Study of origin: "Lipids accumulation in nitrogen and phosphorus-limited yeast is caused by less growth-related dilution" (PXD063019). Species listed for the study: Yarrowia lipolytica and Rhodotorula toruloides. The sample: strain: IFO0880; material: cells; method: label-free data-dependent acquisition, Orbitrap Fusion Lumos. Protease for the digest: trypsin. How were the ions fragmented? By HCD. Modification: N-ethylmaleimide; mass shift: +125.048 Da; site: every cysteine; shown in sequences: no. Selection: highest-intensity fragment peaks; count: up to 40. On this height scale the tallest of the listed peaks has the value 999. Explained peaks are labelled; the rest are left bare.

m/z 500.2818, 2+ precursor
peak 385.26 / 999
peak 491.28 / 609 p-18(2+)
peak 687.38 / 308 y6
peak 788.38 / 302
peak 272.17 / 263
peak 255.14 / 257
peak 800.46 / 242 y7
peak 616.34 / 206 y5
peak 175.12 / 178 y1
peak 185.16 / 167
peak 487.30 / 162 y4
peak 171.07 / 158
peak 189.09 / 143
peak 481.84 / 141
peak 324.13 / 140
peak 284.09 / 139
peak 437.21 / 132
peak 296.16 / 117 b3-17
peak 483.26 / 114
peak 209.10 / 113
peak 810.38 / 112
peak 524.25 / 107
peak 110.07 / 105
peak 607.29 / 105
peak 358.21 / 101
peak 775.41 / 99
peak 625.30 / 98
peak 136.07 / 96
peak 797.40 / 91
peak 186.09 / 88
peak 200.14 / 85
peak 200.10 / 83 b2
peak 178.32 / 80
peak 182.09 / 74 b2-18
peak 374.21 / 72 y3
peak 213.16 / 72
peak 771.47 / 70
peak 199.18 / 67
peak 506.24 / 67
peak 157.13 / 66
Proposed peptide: QALAELQAR - 99%
Mods: none; Precursor mass error: -1.8 ppm; Share of listed intensity explained: 31%; Residues the ladder does not order: Q1-A2, Q7-A8